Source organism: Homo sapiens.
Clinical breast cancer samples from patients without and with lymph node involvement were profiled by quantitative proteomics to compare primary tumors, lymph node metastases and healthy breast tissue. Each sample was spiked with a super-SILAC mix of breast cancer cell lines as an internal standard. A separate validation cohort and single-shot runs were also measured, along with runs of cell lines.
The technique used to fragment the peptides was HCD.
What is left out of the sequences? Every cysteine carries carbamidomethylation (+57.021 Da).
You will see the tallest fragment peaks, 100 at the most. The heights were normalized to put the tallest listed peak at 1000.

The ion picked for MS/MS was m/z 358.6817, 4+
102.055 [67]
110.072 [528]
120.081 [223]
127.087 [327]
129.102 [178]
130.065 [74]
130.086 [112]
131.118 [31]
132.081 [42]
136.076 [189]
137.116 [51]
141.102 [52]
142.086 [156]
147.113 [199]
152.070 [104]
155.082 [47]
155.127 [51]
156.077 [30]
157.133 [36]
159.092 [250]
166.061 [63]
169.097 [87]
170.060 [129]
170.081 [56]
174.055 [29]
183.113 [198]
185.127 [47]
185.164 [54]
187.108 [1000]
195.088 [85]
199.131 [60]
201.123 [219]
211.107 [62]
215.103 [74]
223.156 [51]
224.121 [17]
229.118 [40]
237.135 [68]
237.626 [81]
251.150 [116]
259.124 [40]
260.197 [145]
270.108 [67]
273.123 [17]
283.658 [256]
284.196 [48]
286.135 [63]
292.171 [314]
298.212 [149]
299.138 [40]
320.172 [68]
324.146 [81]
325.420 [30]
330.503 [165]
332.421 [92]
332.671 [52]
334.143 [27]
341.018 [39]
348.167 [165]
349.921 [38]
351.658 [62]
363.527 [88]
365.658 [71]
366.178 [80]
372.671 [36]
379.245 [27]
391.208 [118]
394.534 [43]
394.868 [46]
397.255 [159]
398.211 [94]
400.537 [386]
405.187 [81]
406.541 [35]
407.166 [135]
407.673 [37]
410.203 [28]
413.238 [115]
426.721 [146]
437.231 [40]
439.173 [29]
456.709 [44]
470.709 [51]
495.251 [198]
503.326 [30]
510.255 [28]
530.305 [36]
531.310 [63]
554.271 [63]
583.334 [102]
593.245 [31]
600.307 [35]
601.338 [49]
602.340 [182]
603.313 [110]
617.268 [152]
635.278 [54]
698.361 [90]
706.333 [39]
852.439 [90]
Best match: DVEVHGPDWHLK
Conf.: firm, 99%
Alternative assignments: n/a
Mods: none | Calculated mass: 1430.6943 Da | Cleavages seen: 10 of 11 | Taxon: Homo sapiens | Stretches of unproven order: D1-V2
Peak identities: immonium E = 102.055; immonium H = 110.072; y1-H2O = 129.102; y1-NH3 = 130.086; y1 = 147.113; immonium W = 159.092; a2 = 187.108; y3^2 = 199.131; b2 = 215.103; y2 = 260.197; internal-GPD = 270.108; y4-NH3^2 = 283.658; y4^2 = 292.171; y8^3 = 330.503; internal-EVH-H2O = 348.167; y9^3 = 363.527; internal-EVH = 366.178; y3-H2O = 379.245; internal-VHGP = 391.208; y3 = 397.255; y6^2 = 398.211; y10^3 = 406.541; internal-HGPD = 407.166; y7^2 = 426.721; internal-WHL = 437.231; internal-DWH = 439.173; y8^2 = 495.251; y4 = 583.334; y10-H2O^2 = 600.307; y5 = 698.361; y7 = 852.439